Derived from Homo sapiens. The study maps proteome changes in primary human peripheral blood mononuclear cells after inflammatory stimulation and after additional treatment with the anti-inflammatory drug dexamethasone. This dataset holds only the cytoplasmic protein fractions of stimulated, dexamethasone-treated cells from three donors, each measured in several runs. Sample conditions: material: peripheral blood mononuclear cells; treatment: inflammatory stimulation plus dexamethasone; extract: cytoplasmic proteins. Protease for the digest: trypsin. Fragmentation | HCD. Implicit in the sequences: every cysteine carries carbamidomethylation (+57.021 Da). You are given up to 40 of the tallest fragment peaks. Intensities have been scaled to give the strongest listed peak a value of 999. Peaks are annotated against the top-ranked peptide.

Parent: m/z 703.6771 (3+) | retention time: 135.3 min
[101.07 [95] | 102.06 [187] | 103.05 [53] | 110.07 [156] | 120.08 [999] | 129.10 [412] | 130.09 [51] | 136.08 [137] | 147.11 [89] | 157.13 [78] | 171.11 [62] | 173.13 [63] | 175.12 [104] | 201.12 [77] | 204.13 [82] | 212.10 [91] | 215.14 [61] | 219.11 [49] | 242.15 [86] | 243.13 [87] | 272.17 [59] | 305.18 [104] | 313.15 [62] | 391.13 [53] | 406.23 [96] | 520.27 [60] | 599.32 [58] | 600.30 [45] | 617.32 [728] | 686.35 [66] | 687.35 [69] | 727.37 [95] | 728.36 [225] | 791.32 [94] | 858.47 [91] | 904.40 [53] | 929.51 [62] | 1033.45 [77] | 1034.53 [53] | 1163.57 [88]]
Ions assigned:
y1+ +K 147.11
y2+ +G 204.13
y3+ +T 305.18
y4+ +T 406.23
y5+ +N 520.27
y6+ +P 617.32
y8+ +IQ 858.47
y9+ +A 929.51
b7+ 791.32
b8+ +L 904.40
b9+ +E 1033.45
y1-H2O+ 129.10
y1-NH3+ 130.09
y6-NH3+ 600.30
y7-H2O+ 727.37
y7-NH3+ 728.36
int PN 212.10
int EL-CO 215.14
int FA 219.11
int IQ 242.15
int EL 243.13
int PNT 313.15
immonium Q 101.07
immonium E 102.06
immonium F 120.08
Putative IDs:
1) [+43.0058]-VTTMDAELEFAIQPNTTGK, probability 99%
Elemental formula: C90H145N23O33S
Calculated monoisotopic mass: 2108.0096 Da